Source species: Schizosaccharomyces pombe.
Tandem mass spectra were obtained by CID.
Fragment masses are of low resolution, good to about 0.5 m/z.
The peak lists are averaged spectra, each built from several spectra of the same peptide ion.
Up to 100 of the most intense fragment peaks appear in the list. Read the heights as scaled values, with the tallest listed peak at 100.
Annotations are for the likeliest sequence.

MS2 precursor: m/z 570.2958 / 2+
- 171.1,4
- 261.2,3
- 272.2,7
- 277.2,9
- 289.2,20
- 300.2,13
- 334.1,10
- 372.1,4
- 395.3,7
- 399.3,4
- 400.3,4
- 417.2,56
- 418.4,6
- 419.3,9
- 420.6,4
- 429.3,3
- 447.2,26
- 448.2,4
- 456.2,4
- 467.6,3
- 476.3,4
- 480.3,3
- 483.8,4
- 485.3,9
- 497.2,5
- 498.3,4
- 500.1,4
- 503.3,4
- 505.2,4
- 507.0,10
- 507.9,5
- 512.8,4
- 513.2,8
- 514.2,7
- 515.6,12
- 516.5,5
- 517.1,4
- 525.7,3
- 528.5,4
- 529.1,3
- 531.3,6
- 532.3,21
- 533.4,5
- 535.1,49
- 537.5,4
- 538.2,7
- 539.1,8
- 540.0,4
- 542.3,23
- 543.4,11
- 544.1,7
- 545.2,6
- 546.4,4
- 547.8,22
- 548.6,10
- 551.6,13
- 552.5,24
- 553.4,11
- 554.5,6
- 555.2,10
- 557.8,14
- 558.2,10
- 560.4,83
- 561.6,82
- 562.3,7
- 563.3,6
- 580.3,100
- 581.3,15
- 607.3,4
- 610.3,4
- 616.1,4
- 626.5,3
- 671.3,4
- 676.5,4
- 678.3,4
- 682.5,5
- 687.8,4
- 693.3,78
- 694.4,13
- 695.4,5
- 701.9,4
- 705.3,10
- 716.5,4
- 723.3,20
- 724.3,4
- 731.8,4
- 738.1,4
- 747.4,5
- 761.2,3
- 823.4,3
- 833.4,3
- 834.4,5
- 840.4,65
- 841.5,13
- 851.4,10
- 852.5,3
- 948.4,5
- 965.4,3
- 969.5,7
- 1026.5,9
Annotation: y2 289.2, y3 417.2, y4 580.3, y5 693.3, y6 840.4, y7 969.5, y7²⁺ 485.3, y8 1026.5, b2 171.1, b3 300.2, b4 447.2, b5 560.4, b6 723.3, b7 851.4, b8 965.4, b5-H2O 542.3, b6-H2O 705.3, b7-H2O 833.4, b7-NH3 834.4, b8-NH3 948.4, a5 532.3, y3 iso1 418.4, b4 iso1 448.2, b5-H2O iso1 543.4, y4 iso1 581.3, y5 iso1 694.4, b6 iso1 724.3, y6 iso1 841.5, b7 iso1 852.5
Proposed sequence: LGEFLYQNR (secure, 99%)
Mods: none; Formula: C52H78N14O15; Cleavages seen: 8 of 8; Taxon: Schizosaccharomyces pombe; Residues whose order the peaks leave open: none